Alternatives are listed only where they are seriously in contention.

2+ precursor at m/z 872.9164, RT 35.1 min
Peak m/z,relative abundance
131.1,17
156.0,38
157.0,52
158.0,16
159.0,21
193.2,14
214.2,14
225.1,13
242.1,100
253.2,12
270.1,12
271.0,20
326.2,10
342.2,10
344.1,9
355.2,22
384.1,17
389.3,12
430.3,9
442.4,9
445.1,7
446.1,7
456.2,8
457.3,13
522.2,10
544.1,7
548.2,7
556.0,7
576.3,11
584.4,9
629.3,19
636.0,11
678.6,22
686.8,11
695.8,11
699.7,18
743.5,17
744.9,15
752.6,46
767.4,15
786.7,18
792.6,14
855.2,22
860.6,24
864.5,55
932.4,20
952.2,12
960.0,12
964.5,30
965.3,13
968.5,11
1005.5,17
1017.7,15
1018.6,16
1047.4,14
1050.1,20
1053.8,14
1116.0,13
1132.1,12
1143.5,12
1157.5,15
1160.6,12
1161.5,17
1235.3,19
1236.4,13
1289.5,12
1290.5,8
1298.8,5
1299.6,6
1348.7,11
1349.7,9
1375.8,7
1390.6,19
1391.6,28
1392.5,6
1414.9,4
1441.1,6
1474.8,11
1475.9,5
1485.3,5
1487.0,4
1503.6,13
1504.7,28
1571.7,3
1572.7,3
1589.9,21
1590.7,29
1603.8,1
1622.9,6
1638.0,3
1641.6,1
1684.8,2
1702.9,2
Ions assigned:
ion	m/z
y1 +H	156.0
y2 +D	271.0
y3 +A	342.2
y7	860.6
y10 +NGE	1160.6
y11 +E	1289.5
y12 +T	1390.6
y12++	695.8
y13 +I	1503.6
y13++	752.6
b2 +LQ	242.1
b3 +I	355.2
b4 +T	456.2
b13	1474.8
b14 +D	1589.9
y10-NH3	1143.5
b2-NH3	225.1
b14-H2O	1571.7
a2	214.2
a12	1375.8
y11 M+1	1290.5
b13 M+1	1475.9
Top candidate: LQITENGEFRNTADH
Confidence: firm, 99%
Other contenders: -
Molecular formula: C73H113N23O27
Cleavages seen: 8 of 14
From protein: Ras/Rap GTPase-activating protein SynGAP (Syngap1, F6SEU4)
Location: 1326-1340
Organism: Mus musculus
Observed mass: 1743.818 Da

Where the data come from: The material is from Mus musculus. Experimental condition: strain: Swiss; material: brain synaptic membrane fraction; time: postnatal day 15. Protein cleavage by trypsin. Instrument = Orbitrap Fusion; fragmentation = HCD. Fragments were measured at unit resolution, so match them within 0.5 m/z.